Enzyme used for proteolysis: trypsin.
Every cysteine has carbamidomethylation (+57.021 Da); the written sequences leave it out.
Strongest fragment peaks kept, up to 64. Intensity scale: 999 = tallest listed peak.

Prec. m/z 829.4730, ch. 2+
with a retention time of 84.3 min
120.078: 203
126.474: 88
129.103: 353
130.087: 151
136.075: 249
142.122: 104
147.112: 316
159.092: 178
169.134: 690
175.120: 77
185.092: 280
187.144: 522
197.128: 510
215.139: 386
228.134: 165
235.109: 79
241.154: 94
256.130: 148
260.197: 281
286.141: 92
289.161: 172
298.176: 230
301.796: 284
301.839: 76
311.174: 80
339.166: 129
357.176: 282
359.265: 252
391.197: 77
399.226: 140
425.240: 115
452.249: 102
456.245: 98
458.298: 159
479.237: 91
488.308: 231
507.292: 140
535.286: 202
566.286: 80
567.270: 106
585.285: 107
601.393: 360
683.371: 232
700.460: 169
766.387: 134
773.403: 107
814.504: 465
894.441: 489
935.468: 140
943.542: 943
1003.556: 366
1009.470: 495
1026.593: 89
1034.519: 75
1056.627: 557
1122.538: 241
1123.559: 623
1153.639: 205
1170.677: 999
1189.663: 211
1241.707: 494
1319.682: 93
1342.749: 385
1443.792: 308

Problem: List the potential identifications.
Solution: ITTTANLENVLEVLK
Estimated confidence: secure, 99%

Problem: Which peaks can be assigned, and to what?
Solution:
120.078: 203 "unknown"
126.474: 88 "unknown"
129.103: 353 "y1-H2O+"
130.087: 151 "y1-NH3+"
136.075: 249 "unknown"
142.122: 104 "unknown"
147.112: 316 "y1+"
159.092: 178 "unknown"
169.134: 690 "unknown"
175.120: 77 "unknown"
185.092: 280 "unknown"
187.144: 522 "a2+"
197.128: 510 "b2-H2O+"
215.139: 386 "b2+"
228.134: 165 "int. NL"
235.109: 79 "unknown"
241.154: 94 "unknown"
256.130: 148 "unknown"
260.197: 281 "y2+"
286.141: 92 "unknown"
289.161: 172 "unknown"
298.176: 230 "b3-H2O+"
301.796: 284 "unknown"
301.839: 76 "unknown"
311.174: 80 "unknown"
339.166: 129 "int. NLE-H2O"
357.176: 282 "int. NLE"
359.265: 252 "y3+"
391.197: 77 "unknown"
399.226: 140 "b4-H2O+"
425.240: 115 "unknown"
452.249: 102 "unknown"
456.245: 98 "int. LENV"
458.298: 159 "unknown"
479.237: 91 "unknown"
488.308: 231 "y4+"
507.292: 140 "unknown"
535.286: 202 "unknown"
566.286: 80 "unknown"
567.270: 106 "unknown"
585.285: 107 "b6-NH3+"
601.393: 360 "y5+"
683.371: 232 "unknown"
700.460: 169 "y6+"
766.387: 134 "unknown"
773.403: 107 "unknown"
814.504: 465 "y7+"
894.441: 489 "unknown"
935.468: 140 "unknown"
943.542: 943 "y8+"
1003.556: 366 "unknown"
1009.470: 495 "unknown"
1026.593: 89 "unknown"
1034.519: 75 "unknown"
1056.627: 557 "y9+"
1122.538: 241 "unknown"
1123.559: 623 "unknown"
1153.639: 205 "y10-NH3+"
1170.677: 999 "y10+"
1189.663: 211 "unknown"
1241.707: 494 "y11+"
1319.682: 93 "unknown"
1342.749: 385 "y12+"
1443.792: 308 "y13+"